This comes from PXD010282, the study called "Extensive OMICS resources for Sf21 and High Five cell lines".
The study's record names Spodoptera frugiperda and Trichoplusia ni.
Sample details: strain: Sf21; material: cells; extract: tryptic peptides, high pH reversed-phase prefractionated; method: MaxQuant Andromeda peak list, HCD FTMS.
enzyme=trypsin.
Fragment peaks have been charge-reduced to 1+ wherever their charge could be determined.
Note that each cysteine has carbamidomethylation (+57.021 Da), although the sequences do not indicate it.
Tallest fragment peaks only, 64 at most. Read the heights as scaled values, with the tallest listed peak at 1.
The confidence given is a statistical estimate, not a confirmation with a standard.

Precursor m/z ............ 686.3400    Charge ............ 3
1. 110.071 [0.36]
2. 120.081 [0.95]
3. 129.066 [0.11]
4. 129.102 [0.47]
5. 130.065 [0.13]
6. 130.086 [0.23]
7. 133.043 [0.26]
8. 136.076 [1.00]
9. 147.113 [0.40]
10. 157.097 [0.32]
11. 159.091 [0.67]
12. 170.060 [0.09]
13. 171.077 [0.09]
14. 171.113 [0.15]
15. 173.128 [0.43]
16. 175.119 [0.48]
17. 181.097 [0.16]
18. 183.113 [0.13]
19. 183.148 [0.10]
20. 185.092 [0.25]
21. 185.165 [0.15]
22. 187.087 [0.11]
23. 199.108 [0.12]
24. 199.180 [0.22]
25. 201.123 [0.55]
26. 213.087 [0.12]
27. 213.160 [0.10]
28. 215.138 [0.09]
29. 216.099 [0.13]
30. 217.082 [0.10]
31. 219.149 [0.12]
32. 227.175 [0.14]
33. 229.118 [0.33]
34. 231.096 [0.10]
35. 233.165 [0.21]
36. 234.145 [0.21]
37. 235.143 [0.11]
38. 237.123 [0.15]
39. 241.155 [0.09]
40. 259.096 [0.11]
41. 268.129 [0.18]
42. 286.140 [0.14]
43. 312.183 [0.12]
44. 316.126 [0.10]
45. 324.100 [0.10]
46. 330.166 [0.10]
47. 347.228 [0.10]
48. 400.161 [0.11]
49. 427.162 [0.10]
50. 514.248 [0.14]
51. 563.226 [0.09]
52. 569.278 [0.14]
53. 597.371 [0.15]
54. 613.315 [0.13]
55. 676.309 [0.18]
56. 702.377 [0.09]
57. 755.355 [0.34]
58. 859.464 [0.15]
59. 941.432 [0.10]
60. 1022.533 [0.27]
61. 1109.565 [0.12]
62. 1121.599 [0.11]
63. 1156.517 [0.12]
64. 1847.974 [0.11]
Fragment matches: 147.11 y(1) | 234.15 y(2) | 347.23 y(3) | 597.37 y(5) | 859.46 y(7) | 1022.53 y(8) | 1121.60 y(9) | 185.09 b(2) | 286.14 b(3) | 514.25 b(5) | 613.32 b(6) | 129.10 y(1)-H2O | 130.09 y(1)-NH3 | 268.13 b(3)-H2O | 157.10 a(2) | 330.17 int TVE | 400.16 int FDH | 563.23 int YFDH | 110.07 imm H | 120.08 imm F | 133.04 imm C(cam) | 136.08 imm Y
Match: SPTVEVYCVYFDHIISK [0.99]
Modifications: only the fixed ones | Calculated monoisotopic mass: 2055.9976 Da | Precursor mass error: +0.3 ppm | Matched intensity: 46% | Backbone bonds with an ion: 11 of 16 | Precursor neutral mass: 2055.998 Da